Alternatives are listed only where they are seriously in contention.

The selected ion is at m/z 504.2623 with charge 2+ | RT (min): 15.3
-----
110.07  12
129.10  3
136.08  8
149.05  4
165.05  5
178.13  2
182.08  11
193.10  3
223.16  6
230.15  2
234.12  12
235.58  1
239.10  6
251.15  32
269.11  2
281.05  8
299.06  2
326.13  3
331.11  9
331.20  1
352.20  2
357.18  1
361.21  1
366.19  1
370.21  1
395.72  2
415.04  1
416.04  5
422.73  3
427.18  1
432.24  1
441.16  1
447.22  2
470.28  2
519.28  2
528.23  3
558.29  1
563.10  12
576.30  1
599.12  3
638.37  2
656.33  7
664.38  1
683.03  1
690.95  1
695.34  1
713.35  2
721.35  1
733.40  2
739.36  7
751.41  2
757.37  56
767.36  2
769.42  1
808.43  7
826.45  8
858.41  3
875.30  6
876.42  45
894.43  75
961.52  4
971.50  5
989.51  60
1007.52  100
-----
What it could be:
1) IHTKTTSGY (near certain, 99%)
Precursor mass error: +1.7 ppm; Source protein: Keratin, type II cytoskeletal 8 (KRT8, P05787); Location: 411-419; Taxon: Homo sapiens; Observed mass: 1006.510 Da; Residues whose order the peaks leave open: none
Peak assignments:
182.08,y1
239.10,y2
326.13,y3
427.18,y4
528.23,y5
656.33,y6
757.37,y7
894.43,y8
251.15,b2
352.20,b3
769.42,b7
826.45,b8
739.36,y7-H2O
876.42,y8-H2O
664.38,b6-H2O
751.41,b7-H2O
808.43,b8-H2O
223.16,a2
1007.52,precursor
230.15,internal TK
331.20,internal TKT
432.24,internal TKTT
110.07,Imm-H
136.08,Imm-Y

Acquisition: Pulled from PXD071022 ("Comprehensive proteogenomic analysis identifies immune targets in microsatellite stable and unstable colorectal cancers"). Sample source (organism): Homo sapiens. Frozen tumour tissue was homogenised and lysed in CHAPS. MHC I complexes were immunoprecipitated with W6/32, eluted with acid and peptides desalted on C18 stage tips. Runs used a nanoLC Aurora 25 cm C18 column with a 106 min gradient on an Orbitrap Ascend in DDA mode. The sample: material: primary tumor tissue (colon); clinical group: colorectal adenocarcinoma; extract: HLA class I peptides (W6/32 immunoprecipitation). Peptides analyzed as is, no protease digest. Acquisition instrument: Orbitrap Ascend.